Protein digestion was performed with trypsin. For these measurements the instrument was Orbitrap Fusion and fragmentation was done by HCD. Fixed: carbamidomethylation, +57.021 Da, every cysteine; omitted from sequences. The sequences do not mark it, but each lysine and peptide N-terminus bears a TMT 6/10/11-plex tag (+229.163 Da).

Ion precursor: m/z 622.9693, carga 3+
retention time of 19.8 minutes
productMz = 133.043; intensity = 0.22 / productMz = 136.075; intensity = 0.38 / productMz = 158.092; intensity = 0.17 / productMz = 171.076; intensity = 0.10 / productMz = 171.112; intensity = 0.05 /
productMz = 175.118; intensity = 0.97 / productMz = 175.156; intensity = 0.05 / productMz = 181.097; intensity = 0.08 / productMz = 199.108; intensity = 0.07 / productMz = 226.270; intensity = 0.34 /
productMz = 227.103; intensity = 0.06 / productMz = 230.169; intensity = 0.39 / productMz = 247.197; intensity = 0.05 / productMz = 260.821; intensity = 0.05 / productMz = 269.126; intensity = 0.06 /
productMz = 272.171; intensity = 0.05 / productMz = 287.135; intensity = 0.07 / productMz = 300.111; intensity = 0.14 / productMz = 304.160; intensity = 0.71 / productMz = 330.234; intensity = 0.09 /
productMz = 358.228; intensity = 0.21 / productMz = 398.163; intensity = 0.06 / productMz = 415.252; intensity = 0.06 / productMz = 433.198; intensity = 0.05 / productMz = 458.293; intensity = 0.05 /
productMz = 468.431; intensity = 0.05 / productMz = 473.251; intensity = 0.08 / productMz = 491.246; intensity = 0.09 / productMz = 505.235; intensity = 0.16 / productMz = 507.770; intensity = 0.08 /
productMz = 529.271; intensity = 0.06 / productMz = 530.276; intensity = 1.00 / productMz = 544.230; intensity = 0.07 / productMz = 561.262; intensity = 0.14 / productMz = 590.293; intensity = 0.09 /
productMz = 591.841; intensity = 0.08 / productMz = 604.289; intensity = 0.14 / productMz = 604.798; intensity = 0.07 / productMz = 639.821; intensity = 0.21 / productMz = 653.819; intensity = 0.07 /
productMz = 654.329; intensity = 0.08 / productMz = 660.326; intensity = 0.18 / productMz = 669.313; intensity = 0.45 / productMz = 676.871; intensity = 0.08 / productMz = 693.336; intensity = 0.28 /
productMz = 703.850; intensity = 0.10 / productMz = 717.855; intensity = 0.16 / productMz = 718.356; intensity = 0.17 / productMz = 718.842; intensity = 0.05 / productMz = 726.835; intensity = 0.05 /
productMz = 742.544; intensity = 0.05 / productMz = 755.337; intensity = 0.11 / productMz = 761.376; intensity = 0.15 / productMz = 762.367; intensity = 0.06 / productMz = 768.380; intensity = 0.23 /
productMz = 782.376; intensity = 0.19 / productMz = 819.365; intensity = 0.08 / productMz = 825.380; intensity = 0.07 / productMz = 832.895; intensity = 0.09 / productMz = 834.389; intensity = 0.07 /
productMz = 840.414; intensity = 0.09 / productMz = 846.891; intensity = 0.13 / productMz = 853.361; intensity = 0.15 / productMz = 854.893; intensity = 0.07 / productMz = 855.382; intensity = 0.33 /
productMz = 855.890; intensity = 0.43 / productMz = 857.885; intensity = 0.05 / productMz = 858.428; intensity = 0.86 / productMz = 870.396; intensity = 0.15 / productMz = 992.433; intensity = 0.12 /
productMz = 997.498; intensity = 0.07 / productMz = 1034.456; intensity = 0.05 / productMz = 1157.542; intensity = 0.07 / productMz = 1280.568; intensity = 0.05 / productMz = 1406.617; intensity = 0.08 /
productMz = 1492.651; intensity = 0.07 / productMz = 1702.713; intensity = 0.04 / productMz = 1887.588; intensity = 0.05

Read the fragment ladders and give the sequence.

A precursor at m/z 622.9693 with charge 3+ means a neutral mass of 1865.886 Da.

For the y series, read from the C-terminus and start from water plus a proton (19.018):
y1 175.118: +156.100 = R
y2 304.160: +129.042 = E
y3 433.198: +129.038 = E
y4 561.262: +128.064 = Q
y5 660.326: +99.064 = V
y6 761.376: +101.050 = T
y7 858.428: +97.052 = P
Final y -> MH+: 1008.47 = a gap (residues unknown)

The b series goes from the N-terminus, and its starting value is a proton (1.007):
b1 358.228: +357.221 = Q with the terminal +229.16
b2 415.252: +57.024 = G
b3 530.276: +115.024 = D
b4 693.336: +163.060 = Y
b5 853.361: +160.025 = C(+57.02)

Given the precursor mass, the b ion at 853.361 and the y ion at 858.428 break bonds that are 156.11 apart: R

We match the spectrum to QGDYCRPTVQEER, calculated mass 1865.889 Da.

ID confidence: very high
Fragment matches: 175.118 -> y1 +R, 304.160 -> y2 +E, 433.198 -> y3 +E, 561.262 -> y4 +Q, 660.326 -> y5 +V, 761.376 -> y6 +T, 858.428 -> y7 +P, 507.770 -> y8++ +R, 669.313 -> y10++ +YC, 726.835 -> y11++ +D, 755.337 -> y12++ +G, 358.228 -> b1 +Q, 415.252 -> b2 +G, 530.276 -> b3 +D, 693.336 -> b4 +Y, 853.361 -> b5 +C, 505.235 -> b6++ +R, 604.289 -> b8++ +PT, 653.819 -> b9++ +V, 717.855 -> b10++ +Q, 782.376 -> b11++ +E, 846.891 -> b12++ +E, 158.092 -> y1-NH3, 287.135 -> y2-NH3, 544.230 -> y4-NH3, 840.414 -> y7-H2O, 997.498 -> y8-NH3, 1157.542 -> y9-NH3, 1492.651 -> y12-NH3, 992.433 -> b6-NH3, 330.234 -> a1, 171.112 -> internal-PT-CO, 181.097 -> internal-PT-H2O, 199.108 -> internal-PT, 133.043 -> immonium C(cam), 136.075 -> immonium Y, 230.169 -> intact tag, 718.356 -> b10++ 13C